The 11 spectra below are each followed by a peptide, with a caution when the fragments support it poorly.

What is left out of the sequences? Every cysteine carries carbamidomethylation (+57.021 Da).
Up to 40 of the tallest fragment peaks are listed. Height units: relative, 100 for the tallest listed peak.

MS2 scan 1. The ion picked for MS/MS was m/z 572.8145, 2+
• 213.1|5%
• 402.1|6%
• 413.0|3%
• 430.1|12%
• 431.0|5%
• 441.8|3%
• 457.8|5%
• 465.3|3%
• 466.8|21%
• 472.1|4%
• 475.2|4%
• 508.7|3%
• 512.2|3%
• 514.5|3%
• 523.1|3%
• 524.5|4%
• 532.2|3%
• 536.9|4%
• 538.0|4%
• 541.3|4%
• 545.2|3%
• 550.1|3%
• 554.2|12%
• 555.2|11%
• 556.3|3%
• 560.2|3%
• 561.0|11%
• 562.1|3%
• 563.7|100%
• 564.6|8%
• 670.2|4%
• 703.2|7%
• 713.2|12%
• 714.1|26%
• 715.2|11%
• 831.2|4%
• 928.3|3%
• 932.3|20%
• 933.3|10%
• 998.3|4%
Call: VLTQEVADAAK
P(correct): 99%
Labelled peaks: 213.1 is b2 | 466.8 is y9^2+ | 475.2 is y5 | 523.1 is y10^2+ | 554.2 is b5-17 | 563.7 is p-18^2+ | 670.2 is b6 | 703.2 is y7 | 713.2 is a7 | 932.3 is y9 | 933.3 is y9 isotope | 998.3 is b10

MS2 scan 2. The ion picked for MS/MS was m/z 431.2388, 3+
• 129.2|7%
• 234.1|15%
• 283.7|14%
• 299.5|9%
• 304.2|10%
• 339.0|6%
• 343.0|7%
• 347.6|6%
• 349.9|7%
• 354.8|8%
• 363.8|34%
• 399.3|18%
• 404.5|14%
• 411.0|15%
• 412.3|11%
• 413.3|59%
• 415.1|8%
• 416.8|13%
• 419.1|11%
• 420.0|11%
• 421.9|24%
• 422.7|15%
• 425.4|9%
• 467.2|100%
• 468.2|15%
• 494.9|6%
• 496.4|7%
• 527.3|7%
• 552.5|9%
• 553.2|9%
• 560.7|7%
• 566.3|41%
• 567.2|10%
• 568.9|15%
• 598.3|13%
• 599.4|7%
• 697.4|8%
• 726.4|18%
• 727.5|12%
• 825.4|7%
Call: KIGIDAQVYER
P(correct): 99%
Labelled peaks: 234.1 is y3^2+ | 283.7 is y4^2+ | 304.2 is y2 | 347.6 is y5^2+ | 354.8 is b7-18^2+ | 363.8 is b7^2+ | 404.5 is b8-18^2+ | 412.3 is b4 | 413.3 is b8^2+ | 425.4 is p-18^3+ | 467.2 is y3 | 468.2 is y3 isotope | 494.9 is b9^2+ | 527.3 is b5 | 566.3 is y4 | 567.2 is y4 isotope | 598.3 is b6 | 599.4 is b6 isotope | 726.4 is b7 | 825.4 is b8

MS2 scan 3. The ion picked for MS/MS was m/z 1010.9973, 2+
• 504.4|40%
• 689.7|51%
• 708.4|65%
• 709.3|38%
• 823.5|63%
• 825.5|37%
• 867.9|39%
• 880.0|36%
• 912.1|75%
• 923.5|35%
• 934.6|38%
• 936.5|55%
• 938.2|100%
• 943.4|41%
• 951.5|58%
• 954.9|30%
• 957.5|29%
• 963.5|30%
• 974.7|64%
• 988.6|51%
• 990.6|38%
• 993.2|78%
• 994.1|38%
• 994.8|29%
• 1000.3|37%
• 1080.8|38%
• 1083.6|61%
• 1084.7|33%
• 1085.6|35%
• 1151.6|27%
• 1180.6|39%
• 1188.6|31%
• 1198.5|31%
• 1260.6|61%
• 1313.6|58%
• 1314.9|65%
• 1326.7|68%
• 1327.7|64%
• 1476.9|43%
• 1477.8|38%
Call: ATDFLM[Oxidation]GWFLDPIFFGK
P(correct): 90%
Labelled peaks: 708.4 is y6 | 709.3 is y6 isotope | 823.5 is y7 | 936.5 is y8 | 1083.6 is y9 | 1084.7 is y9 isotope | 1180.6 is b10-18 | 1198.5 is b10 | 1313.6 is b11 | 1326.7 is y11 | 1327.7 is y11 isotope

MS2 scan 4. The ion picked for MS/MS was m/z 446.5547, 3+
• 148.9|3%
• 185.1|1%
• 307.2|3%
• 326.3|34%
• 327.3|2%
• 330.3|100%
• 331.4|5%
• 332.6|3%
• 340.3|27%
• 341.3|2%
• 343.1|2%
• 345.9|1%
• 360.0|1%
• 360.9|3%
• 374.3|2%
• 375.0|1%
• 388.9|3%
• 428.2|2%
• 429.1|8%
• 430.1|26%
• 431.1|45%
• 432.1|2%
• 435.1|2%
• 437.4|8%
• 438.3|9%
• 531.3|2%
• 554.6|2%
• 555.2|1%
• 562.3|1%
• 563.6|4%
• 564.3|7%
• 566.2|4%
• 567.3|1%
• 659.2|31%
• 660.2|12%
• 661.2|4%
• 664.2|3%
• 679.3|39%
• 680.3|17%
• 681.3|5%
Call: FRDFIPEEER
P(correct): 85%
Alternatives: none of these (15%)
Labelled peaks: 330.3 is y5^2+ | 340.3 is b5^2+ | 388.9 is b6^2+ | 566.2 is b4 | 567.3 is b4 isotope | 659.2 is y5 | 660.2 is y5 isotope | 679.3 is b5 | 680.3 is b5 isotope

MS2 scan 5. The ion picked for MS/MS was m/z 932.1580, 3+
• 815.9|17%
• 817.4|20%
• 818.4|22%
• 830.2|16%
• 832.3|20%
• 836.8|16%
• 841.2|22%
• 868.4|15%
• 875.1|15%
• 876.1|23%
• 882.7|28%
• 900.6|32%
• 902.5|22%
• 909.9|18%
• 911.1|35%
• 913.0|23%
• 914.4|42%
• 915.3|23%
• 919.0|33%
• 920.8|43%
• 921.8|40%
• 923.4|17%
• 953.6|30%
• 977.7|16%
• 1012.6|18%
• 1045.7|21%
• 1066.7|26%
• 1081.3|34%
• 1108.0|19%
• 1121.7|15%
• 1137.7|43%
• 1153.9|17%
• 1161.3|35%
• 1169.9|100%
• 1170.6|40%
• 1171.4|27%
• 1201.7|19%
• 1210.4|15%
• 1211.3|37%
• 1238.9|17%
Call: TELLPEGTSPQNIQQLIDSLQLGGSR
P(correct): 60%
Alternatives: none of these (40%)
Labelled peaks: 817.4 is y8 | 841.2 is b8 | 977.7 is y18^2+ | 1153.9 is b21^2+ | 1169.9 is y22^2+ | 1210.4 is b22^2+ | 1238.9 is b23^2+

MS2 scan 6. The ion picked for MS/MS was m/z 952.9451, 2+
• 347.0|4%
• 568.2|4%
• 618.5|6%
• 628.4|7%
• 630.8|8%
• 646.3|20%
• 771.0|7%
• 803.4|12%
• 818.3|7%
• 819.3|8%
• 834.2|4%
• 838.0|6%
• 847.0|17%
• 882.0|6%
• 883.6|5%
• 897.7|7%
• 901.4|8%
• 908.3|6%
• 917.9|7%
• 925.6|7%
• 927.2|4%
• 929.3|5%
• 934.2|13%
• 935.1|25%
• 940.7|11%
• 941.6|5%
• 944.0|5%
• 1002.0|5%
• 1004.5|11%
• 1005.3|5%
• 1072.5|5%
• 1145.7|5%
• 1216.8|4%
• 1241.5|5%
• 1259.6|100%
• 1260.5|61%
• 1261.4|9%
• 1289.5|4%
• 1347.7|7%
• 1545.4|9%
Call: VLSCGEPGTWDEGGVSVR
P(correct): 90%
Labelled peaks: 628.4 is b6-18 | 646.3 is b6 | 803.4 is y15^2+ | 818.3 is y8 | 838.0 is y16-18^2+ | 847.0 is y16^2+ | 901.4 is b9 | 944.0 is p-18^2+ | 1004.5 is y9 | 1005.3 is y9 isotope | 1259.6 is y12 | 1260.5 is y12 isotope

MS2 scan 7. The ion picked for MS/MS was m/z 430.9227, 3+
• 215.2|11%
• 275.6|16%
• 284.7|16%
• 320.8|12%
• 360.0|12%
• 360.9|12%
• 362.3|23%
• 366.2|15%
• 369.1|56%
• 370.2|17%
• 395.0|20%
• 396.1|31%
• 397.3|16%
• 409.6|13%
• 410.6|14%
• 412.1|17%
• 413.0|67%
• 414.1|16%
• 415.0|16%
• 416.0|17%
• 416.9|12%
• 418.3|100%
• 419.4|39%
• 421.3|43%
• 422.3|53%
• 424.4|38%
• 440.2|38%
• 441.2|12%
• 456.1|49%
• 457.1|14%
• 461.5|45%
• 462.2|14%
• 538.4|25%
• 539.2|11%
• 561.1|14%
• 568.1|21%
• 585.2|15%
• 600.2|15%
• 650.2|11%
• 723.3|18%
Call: TLLQPGLQAPPR
P(correct): 90%
Labelled peaks: 215.2 is b2 | 284.7 is y5^2+ | 362.3 is b7^2+ | 369.1 is y3 | 370.2 is y3 isotope | 418.3 is y8^2+ | 440.2 is y4 | 441.2 is y4 isotope | 456.1 is b4 | 457.1 is b4 isotope | 461.5 is b9^2+ | 568.1 is y5 | 723.3 is b7

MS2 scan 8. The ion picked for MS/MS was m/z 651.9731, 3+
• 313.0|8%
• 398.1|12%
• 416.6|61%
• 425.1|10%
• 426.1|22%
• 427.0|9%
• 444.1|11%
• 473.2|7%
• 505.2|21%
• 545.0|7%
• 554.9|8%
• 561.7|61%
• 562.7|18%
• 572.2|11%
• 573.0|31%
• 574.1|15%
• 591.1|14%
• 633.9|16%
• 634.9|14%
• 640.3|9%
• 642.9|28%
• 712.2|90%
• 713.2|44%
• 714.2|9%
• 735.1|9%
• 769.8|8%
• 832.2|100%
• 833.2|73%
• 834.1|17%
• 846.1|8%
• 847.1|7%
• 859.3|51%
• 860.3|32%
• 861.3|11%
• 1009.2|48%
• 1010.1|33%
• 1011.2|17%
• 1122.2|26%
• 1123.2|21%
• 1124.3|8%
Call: VQQDPYDYLPYFYSR
P(correct): 90%
Labelled peaks: 416.6 is y6^2+ | 425.1 is y3 | 473.2 is y7^2+ | 505.2 is b8^2+ | 554.9 is y8^2+ | 561.7 is b9^2+ | 572.2 is y4 | 735.1 is y5 | 832.2 is y6 | 846.1 is b7 | 1009.2 is b8 | 1010.1 is b8 isotope | 1122.2 is b9 | 1123.2 is b9 isotope

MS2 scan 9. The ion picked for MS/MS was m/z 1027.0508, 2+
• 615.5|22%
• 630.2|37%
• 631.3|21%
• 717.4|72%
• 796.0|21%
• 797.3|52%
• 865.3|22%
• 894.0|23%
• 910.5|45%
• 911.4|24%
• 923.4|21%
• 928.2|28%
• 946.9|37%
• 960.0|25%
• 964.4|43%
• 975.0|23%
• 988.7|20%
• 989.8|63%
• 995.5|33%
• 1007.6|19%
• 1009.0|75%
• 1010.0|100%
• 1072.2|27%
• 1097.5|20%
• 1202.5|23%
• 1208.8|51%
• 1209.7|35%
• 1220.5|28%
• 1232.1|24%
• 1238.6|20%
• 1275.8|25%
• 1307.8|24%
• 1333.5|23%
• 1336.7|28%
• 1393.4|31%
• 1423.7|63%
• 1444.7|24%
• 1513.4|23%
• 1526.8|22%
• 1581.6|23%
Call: [Acetyl]-ALEVTQILLNAQSPDGSVR
P(correct): 90%
Labelled peaks: 630.2 is y6 | 717.4 is y7 | 797.3 is b7 | 910.5 is b8 | 911.4 is b8 isotope | 1208.8 is b11 | 1209.7 is b11 isotope | 1238.6 is y12-18 | 1336.7 is b12 | 1423.7 is b13

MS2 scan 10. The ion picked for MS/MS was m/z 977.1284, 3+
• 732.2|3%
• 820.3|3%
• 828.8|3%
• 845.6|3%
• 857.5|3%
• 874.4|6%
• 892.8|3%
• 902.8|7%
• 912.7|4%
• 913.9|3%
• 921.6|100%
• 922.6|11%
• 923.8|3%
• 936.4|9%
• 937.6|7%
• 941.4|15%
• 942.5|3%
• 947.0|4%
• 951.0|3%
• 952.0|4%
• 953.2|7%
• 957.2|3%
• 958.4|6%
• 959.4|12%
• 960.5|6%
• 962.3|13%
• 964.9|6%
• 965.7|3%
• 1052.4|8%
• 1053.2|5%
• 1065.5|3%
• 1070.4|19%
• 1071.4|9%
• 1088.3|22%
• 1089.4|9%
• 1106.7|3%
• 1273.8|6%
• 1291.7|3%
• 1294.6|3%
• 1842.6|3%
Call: ALDIGEDTSSVPGQGQTADVNPNDSTVNK
P(correct): 60%
Alternatives: none of these (40%)
Labelled peaks: 857.5 is y8-17 | 874.4 is y8 | 912.7 is y18-18^2+ | 921.6 is y18^2+ | 962.3 is y19-18^2+ | 1070.4 is b11-18 or y10-17 | 1273.8 is y12

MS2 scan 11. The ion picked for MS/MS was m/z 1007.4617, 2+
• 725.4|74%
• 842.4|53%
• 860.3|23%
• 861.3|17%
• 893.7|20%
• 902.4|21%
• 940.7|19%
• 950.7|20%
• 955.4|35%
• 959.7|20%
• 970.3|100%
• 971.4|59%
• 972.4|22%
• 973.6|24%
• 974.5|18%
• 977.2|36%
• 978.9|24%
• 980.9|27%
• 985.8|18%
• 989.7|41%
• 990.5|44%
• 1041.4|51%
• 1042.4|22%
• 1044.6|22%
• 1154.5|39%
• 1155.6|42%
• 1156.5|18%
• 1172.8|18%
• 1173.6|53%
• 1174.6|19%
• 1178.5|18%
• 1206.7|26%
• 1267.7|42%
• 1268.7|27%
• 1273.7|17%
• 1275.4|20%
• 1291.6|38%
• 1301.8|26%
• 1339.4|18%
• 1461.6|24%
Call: EAGCDTIILAGAEYGSGSSR
P(correct): 90%
Labelled peaks: 842.4 is y8 | 860.3 is b8 | 955.4 is b9-18 | 970.3 is y10 | 971.4 is y10 isotope | 973.6 is b9 | 974.5 is b9 isotope | 1041.4 is y11 | 1042.4 is y11 isotope | 1044.6 is b10 | 1154.5 is y12 | 1267.7 is y13 | 1268.7 is y13 isotope | 1301.8 is b13

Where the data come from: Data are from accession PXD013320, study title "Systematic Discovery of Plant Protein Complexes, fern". The sample analysed here came from Ceratopteris richardii. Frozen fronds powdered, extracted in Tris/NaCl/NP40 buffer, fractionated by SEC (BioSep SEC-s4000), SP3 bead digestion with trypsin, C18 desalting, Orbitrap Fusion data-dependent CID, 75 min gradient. The enzyme used for digestion was trypsin. These spectra were measured on Orbitrap Fusion. The fragment scans are low resolution (about ±0.5 m/z).